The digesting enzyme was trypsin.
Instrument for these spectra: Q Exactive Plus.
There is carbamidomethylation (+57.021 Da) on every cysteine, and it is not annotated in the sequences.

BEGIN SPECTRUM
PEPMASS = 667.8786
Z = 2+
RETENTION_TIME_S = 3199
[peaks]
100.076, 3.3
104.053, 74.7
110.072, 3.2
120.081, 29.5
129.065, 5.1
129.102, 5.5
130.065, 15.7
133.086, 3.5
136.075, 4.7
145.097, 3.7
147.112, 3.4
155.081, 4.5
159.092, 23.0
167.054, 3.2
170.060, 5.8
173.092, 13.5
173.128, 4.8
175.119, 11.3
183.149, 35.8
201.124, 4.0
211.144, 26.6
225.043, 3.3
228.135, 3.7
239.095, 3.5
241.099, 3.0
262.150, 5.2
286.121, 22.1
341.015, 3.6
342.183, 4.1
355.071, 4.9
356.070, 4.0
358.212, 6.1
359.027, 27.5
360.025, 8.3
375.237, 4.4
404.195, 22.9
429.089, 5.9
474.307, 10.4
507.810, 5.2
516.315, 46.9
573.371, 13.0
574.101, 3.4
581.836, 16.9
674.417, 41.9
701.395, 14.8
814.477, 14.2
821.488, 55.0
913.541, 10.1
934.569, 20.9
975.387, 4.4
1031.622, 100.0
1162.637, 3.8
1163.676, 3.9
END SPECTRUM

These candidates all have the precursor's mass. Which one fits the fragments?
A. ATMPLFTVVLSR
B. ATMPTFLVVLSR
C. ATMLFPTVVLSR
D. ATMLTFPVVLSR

Which one? A, ATMPLFTVVLSR. Ion types: b and y; matched: 12 for A, 10 for B, 10 for C and 9 for D.

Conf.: 99%
Peak assignments: 104.053: Imm-M; 120.081: Imm-F; 145.097: a2; 155.081: b2-H2O; 173.092: b2; 173.128: int(TV-CO); 175.119: y1; 183.149: int(PL-CO); 201.124: int(TV); 211.144: int(PL); 262.150: y2; 286.121: b3-H2O; 342.183: int(MPL); 358.212: y3-NH3; 375.237: y3; 474.307: y4; 516.315: y9++; 573.371: y5; 581.836: y10++; 674.417: y6; 821.488: y7; 934.569: y8; 1031.622: y9